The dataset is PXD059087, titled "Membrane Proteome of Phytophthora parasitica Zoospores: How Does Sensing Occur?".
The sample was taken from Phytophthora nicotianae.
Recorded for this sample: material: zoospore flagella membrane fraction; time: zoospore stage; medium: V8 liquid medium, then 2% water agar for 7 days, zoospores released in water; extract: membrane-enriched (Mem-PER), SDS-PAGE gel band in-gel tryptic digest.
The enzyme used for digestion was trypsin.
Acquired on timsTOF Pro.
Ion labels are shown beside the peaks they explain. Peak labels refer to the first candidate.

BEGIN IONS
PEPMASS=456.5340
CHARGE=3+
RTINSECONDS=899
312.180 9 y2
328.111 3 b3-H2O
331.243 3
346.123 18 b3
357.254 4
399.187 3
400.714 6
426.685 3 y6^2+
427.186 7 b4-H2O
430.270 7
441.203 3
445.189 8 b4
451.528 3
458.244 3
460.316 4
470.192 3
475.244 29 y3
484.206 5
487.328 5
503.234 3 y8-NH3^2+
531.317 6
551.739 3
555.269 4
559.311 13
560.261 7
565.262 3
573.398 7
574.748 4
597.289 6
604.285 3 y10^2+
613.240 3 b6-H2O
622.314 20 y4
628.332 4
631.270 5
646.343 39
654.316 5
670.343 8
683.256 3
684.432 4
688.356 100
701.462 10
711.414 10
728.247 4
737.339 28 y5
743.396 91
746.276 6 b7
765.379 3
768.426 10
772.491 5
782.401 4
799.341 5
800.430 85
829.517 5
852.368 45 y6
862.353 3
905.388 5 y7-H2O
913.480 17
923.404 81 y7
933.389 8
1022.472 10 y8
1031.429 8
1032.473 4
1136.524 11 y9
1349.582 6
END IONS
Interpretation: C[Carbamidomethyl]ANVADDFYHR
Reliability: very high
Mods: carbamidomethylation on C1; Error: +5.6 ppm
Another precursor seems to contribute: IGPDEAALK, charge 2, m/z 457.25; its peaks: y5 531.317; y6 646.343; b7 654.316; y7 743.396